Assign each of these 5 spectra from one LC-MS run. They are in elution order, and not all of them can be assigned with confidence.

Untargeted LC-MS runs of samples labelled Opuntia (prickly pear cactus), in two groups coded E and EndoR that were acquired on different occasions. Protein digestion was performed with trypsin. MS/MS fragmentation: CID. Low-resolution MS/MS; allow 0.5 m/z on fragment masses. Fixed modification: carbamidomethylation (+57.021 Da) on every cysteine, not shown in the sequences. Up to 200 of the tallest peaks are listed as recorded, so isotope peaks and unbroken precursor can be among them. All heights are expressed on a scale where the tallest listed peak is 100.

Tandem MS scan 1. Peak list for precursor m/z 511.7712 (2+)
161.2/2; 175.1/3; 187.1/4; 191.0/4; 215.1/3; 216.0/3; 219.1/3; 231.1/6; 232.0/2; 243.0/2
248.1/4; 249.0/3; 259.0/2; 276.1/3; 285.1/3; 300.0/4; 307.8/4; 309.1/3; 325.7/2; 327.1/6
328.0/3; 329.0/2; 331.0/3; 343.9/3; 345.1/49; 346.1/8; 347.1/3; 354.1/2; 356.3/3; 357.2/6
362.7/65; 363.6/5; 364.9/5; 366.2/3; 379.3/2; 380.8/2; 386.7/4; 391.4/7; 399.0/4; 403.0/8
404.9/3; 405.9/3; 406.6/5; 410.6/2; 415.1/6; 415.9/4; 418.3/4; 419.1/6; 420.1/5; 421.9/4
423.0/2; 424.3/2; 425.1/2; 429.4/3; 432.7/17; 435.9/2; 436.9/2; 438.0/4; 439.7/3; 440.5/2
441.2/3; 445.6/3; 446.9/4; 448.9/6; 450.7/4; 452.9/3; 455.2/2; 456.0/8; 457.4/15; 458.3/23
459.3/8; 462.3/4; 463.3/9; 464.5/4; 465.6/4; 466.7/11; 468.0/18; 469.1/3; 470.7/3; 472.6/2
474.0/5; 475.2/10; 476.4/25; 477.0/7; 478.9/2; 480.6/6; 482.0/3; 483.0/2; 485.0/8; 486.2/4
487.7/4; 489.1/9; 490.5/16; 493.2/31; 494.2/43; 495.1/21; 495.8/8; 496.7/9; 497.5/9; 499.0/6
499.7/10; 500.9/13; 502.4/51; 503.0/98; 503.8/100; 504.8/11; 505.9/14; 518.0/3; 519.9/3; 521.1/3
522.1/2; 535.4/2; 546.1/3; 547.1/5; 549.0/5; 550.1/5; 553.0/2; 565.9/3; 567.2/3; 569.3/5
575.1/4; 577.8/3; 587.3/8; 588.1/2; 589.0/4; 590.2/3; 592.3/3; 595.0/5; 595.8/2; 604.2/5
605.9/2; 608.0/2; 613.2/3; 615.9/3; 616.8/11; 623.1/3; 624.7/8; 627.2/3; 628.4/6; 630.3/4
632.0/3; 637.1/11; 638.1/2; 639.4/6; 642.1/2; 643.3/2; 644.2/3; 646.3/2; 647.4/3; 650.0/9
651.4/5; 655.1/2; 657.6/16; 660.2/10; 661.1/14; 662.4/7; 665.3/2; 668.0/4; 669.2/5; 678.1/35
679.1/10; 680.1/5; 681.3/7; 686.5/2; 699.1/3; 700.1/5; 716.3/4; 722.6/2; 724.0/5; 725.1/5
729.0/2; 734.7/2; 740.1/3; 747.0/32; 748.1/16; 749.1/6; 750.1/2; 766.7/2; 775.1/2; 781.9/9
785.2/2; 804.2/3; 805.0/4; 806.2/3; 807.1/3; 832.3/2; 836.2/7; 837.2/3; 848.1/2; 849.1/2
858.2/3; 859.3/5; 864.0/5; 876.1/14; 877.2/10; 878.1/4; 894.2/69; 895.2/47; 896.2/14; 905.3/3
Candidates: {"KFCLEPTK": 0.95}
Labelled peaks:
ion	m/z
prec-H2O^2+	503.0
y7	894.2
y3	345.1
y7 isotope	895.2
b5	678.1
y6	747.0
y6 isotope	748.1
b7	876.1
b5-NH3	661.1
b5 isotope	679.1
b5-H2O	660.2
b4	549.0
b2-NH3	259.0

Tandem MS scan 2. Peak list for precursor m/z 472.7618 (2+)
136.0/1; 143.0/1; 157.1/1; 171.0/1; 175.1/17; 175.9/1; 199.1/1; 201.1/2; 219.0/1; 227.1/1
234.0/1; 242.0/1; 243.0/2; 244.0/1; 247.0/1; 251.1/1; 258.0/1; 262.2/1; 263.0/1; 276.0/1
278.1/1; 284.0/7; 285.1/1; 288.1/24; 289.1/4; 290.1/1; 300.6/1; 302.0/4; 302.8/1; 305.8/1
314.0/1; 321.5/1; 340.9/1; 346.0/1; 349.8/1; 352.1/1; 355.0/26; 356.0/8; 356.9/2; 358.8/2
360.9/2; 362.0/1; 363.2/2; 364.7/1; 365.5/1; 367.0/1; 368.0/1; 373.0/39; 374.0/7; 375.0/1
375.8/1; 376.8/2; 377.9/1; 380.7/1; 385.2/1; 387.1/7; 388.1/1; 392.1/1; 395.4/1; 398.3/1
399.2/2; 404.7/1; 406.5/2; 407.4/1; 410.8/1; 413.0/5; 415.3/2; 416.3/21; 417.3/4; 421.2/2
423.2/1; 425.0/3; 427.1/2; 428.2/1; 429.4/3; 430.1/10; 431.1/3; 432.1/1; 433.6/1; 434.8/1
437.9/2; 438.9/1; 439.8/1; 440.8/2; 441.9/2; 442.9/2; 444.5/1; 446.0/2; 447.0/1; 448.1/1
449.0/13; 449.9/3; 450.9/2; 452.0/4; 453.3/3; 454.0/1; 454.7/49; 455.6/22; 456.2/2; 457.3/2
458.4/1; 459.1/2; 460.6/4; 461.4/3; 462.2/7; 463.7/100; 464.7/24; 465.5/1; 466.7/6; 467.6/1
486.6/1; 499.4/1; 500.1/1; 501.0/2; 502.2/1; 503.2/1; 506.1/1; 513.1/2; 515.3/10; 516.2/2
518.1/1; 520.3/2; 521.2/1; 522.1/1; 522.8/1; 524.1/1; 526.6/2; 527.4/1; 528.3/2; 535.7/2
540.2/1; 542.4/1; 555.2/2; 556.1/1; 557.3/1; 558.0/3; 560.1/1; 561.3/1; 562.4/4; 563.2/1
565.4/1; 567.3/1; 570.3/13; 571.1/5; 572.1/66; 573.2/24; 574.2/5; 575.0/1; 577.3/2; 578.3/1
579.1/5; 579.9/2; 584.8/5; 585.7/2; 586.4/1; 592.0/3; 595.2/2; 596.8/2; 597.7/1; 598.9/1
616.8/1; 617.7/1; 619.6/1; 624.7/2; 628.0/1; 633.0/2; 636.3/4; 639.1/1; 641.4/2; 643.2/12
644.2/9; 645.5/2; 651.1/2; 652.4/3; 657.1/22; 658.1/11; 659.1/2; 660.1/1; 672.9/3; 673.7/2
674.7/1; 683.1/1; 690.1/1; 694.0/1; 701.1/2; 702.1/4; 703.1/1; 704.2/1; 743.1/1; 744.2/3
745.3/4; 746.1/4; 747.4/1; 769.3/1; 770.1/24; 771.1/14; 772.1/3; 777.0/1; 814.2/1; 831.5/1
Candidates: {"TAEQQVLR": 0.15, "TVTNVGTPR": 0.10}
The fragments do not clearly separate these candidates.
Labelled peaks for the first candidate:
ion	m/z
prec-H2O^2+	463.7
y2	288.1
b6	657.1
y1	175.1
y5	643.2
b6 isotope	658.1
y4	515.3
b4	430.1
b3-H2O	284.0
y3	387.1
b4-NH3	413.0
b3	302.0
b4 isotope	431.1
y4 isotope	516.2
y3 isotope	388.1

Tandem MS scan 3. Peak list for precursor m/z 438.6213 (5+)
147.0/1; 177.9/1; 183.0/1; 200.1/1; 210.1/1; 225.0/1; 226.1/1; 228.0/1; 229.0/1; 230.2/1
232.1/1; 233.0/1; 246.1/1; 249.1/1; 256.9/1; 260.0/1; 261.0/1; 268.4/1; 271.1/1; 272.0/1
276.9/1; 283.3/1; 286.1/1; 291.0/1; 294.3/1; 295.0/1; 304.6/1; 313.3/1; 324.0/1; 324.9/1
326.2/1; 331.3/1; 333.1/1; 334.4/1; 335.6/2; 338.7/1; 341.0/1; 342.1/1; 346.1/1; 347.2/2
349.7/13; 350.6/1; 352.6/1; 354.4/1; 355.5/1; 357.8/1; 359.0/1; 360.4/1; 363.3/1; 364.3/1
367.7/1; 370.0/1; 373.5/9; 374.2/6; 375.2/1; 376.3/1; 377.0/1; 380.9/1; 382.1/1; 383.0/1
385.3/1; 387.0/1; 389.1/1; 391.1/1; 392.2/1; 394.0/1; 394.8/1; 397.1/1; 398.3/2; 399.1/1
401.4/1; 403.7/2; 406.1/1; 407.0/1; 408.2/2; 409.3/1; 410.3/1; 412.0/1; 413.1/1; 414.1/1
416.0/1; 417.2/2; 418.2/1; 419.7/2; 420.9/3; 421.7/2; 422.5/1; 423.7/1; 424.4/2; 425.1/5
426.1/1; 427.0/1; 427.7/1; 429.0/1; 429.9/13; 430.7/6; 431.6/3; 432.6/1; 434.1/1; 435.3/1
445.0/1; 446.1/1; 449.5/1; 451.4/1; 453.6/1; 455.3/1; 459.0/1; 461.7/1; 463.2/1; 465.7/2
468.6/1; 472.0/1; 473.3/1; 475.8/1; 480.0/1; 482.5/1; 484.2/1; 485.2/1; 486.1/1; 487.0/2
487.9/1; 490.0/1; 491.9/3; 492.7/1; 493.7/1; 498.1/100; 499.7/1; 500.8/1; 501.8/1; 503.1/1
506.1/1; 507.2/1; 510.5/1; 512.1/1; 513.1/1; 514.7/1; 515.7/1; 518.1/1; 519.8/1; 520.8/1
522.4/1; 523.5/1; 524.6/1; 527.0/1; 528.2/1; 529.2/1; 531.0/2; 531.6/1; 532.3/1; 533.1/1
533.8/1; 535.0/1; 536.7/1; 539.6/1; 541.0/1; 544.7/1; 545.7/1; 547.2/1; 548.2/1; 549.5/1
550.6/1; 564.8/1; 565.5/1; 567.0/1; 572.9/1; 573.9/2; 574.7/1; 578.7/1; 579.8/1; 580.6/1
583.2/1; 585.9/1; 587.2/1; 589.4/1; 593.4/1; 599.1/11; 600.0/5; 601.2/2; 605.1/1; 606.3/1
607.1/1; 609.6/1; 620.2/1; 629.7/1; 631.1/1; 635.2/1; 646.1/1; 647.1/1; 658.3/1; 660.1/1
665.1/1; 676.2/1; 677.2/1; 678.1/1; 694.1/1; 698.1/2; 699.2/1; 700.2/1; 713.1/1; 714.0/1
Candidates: unidentified

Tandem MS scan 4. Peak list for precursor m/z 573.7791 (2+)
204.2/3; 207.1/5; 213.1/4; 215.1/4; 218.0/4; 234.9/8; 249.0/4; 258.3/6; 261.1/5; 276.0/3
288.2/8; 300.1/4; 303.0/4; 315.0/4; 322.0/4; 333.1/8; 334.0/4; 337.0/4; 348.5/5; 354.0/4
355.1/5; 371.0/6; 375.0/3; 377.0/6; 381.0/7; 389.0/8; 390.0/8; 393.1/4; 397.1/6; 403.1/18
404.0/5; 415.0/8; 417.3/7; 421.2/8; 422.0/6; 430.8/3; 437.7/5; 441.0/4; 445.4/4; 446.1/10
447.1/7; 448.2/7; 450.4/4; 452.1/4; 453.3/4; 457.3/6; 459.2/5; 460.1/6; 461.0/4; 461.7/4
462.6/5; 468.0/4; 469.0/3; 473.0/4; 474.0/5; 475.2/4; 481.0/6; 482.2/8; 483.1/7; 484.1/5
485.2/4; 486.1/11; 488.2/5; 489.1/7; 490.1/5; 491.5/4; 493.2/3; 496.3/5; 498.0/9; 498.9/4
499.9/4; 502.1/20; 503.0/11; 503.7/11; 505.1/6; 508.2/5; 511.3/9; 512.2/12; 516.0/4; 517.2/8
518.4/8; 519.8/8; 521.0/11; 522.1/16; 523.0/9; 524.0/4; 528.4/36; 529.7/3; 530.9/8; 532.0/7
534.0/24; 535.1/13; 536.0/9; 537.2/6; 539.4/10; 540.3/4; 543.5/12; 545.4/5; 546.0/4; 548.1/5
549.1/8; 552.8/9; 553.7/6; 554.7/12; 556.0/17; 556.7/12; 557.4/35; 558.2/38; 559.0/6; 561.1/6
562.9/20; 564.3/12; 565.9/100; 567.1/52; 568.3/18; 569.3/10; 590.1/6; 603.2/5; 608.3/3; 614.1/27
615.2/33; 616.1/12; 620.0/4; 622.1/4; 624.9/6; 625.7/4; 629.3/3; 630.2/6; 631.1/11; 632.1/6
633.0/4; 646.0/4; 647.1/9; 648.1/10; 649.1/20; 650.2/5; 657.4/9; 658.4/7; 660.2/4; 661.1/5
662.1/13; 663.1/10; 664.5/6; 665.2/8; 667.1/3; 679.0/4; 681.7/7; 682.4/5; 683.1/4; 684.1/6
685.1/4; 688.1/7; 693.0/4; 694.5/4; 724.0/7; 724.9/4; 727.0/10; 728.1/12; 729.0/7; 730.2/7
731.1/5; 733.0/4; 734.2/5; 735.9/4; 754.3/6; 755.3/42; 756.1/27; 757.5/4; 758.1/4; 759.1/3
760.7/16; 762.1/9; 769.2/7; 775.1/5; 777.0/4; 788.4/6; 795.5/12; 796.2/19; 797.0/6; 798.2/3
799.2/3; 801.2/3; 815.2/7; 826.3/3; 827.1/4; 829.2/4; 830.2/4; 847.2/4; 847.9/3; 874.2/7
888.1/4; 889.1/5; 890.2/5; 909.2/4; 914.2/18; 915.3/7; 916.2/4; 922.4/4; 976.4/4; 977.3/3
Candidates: unknown

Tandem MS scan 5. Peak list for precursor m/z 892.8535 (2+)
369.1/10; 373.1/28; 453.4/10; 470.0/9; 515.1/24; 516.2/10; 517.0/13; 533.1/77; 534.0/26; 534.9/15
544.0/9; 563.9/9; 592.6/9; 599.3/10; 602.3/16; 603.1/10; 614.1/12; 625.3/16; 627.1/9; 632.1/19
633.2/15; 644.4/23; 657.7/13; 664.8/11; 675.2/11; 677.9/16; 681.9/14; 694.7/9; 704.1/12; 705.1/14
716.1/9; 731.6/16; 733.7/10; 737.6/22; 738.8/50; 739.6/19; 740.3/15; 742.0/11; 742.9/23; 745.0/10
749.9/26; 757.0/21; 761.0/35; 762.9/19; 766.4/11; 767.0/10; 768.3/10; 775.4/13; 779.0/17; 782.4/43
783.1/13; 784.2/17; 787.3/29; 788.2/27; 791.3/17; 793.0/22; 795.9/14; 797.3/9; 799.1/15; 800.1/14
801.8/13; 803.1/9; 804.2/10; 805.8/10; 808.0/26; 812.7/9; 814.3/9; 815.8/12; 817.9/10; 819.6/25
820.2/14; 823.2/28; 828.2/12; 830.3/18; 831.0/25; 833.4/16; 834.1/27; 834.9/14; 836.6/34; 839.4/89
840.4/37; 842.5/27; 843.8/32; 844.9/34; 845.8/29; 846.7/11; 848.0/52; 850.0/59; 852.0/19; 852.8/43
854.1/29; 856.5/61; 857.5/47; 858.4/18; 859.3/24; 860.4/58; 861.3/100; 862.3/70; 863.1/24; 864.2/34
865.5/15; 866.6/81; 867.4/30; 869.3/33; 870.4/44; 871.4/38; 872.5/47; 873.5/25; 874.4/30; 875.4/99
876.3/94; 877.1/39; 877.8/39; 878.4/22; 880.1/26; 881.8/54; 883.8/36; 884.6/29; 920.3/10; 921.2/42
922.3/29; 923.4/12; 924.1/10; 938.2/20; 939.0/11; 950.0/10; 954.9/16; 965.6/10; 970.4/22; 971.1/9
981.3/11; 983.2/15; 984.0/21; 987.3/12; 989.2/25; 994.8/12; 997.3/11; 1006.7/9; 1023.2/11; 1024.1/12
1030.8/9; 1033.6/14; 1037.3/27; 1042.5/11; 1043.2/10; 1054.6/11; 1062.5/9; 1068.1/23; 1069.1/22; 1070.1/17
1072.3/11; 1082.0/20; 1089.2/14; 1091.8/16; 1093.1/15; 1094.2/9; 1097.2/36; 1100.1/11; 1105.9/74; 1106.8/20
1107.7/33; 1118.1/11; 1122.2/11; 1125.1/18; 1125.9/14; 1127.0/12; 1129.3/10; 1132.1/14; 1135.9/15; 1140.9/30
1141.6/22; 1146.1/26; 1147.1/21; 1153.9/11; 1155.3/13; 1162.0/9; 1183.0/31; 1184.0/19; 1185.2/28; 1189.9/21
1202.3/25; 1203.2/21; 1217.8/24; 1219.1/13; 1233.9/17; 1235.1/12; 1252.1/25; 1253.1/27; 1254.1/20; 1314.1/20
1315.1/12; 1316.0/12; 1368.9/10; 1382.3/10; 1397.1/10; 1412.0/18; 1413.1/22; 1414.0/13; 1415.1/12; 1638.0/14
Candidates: {"GYSYMDFCEVCPEK": 0.70}
Labelled peaks:
ion	m/z
y4	533.1
y7	921.2
prec-H2O^2+	883.8
b7 or y13^2+	864.2
y7 isotope	922.3
y3	373.1
y4 isotope	534.0
b5	602.3